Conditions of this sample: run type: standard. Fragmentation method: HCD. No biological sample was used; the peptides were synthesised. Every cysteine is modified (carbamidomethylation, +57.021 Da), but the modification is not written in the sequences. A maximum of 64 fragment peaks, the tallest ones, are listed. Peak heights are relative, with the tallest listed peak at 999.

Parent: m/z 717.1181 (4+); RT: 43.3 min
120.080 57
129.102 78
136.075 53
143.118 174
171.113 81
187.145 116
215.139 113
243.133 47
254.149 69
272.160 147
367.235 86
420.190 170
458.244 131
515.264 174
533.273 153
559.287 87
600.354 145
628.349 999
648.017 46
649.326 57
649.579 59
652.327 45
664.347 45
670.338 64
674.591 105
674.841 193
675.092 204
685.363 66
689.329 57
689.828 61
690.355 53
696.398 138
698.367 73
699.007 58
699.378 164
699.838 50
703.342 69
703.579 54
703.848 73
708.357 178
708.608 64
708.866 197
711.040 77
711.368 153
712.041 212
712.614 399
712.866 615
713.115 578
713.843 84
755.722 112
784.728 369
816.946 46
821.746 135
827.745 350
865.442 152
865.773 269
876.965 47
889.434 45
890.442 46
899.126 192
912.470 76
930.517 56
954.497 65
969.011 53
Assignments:
| m/z | ion |
|---|---|
| 816.95 | y14++ |
| 930.52 | y16++ +NL |
| 664.35 | y17+++ +M |
| 755.72 | y19+++ +NC |
| 784.73 | y20+++ +S |
| 827.75 | y21+++ +E |
| 865.44 | y22+++ +L |
| 649.33 | y22++++ |
| 899.13 | y23+++ +T |
| 674.59 | y23++++ |
| 171.11 | b2+ +GL |
| 272.16 | b3+ +T |
| 129.10 | y1-H2O+ |
| 254.15 | b3-H2O+ |
| 367.24 | b4-H2O+ |
| 143.12 | a2+ |
| 712.61 | precursor-H2O++++ |
| 712.87 | precursor-NH3++++ |
| 120.08 | immonium F |
| 649.58 | y22++++ isotope |
| 674.84 | y23++++ isotope |
| 675.09 | y23++++ 2nd isotope |
| 713.12 | precursor-NH3++++ isotope |
| 865.77 | y22+++ isotope |
Peptide call: GLTLESNCMNLNNVKKPLDLSETFK, probability 90%
Modified residues: only the fixed ones | Calculated mass: 2864.4412 Da | Order not fixed by the main ion series: G1-L2, N7-C8, N10-L11, N12-K25